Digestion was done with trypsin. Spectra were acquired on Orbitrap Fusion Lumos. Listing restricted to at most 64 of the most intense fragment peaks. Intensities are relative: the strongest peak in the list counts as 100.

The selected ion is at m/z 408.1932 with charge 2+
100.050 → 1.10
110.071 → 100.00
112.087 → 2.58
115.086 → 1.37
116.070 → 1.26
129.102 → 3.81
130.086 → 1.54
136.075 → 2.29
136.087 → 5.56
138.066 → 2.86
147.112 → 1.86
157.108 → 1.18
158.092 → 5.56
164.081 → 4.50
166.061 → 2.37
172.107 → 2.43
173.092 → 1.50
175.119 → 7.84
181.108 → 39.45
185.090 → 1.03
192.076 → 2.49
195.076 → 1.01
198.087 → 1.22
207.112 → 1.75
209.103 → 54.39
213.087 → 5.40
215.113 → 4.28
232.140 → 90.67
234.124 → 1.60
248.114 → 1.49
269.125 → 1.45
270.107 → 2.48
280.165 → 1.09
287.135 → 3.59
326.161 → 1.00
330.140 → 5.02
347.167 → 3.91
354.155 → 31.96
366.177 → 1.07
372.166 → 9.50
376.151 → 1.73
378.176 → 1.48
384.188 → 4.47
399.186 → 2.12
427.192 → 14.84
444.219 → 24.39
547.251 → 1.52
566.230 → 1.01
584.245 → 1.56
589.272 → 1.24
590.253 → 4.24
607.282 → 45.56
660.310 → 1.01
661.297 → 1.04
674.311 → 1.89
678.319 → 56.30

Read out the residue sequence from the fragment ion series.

Since the precursor at m/z 408.1932 has charge 2+, its neutral mass is 814.372 Da.

y ions: C-terminus first, starting mass water plus a proton (19.018):
y1 175.119: +156.101 = R
y2 232.140: +57.021 = G
y3 347.167: +115.027 = D
y4 444.219: +97.052 = P
y5 607.282: +163.063 = Y
y6 678.319: +71.037 = A
From: last y ion; to: whole peptide (MH+); difference: 137.06 = H

For the b series, read from the N-terminus and start from a proton (1.007):
b2 209.103: +208.096 = possibly A + H
b3 372.166: +163.063 = Y
b5 584.245: +212.079 = possibly D + P
From the end of the b ladder to the whole peptide (MH+, less water): 213.12 = possibly G + R, or N + V

For the matched peptide, HAYPDGR, the calculated mass is 814.372 Da.

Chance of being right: 99%
Labelled peaks:
y_1 +R 175.119
y_2 +G 232.140
y_3 +D 347.167
y_4 +P 444.219
y_5 +Y 607.282
y_6 +A 678.319
b_2 +HA 209.103
b_3 +Y 372.166
b_5 +PD 584.245
y_1-H2O 157.108
y_1-NH3 158.092
y_2-NH3 215.113
y_3-NH3 330.140
y_4-NH3 427.192
y_5-H2O 589.272
y_5-NH3 590.253
y_6-H2O 660.310
y_6-NH3 661.297
b_3-H2O 354.155
b_5-H2O 566.230
a_2 181.108
parent-H2O(2+) 399.186
internal PD-CO 185.090
internal PD 213.087
internal PDG 270.107
internal YPD 376.151
imm. H 110.071
imm. R-NH3 112.087
imm. Y 136.075